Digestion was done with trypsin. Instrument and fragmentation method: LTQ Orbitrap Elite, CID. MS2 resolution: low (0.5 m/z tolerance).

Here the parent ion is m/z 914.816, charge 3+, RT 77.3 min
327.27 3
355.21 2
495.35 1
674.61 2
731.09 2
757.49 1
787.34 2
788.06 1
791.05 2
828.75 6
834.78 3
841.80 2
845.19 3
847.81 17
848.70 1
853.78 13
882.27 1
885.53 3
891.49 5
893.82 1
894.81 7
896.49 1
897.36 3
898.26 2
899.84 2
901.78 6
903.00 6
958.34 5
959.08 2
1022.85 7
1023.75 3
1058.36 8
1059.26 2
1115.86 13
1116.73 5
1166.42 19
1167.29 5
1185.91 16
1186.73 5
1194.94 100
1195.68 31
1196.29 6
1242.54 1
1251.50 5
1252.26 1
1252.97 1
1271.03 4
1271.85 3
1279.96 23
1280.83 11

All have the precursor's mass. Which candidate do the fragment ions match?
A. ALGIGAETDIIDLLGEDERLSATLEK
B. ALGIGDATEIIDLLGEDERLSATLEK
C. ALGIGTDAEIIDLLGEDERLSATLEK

The answer is C, ALGIGTDAEIIDLLGEDERLSATLEK.

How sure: 99%
Labelled peaks: 327.27 [a4] | 845.19 [y15(2+)] | 847.81 [y24-H2O(3+) or y24-NH3(3+)] | 853.78 [y24(3+)] | 901.78 [y16(2+)] | 958.34 [y17(2+)] | 1022.85 [y18(2+)] | 1058.36 [y19(2+)] | 1115.86 [y20(2+)] | 1166.42 [y21(2+)] | 1185.91 [y22-H2O(2+) or y22-NH3(2+)] | 1194.94 [y22(2+)] | 1251.50 [y23(2+)] | 1279.96 [y24(2+)]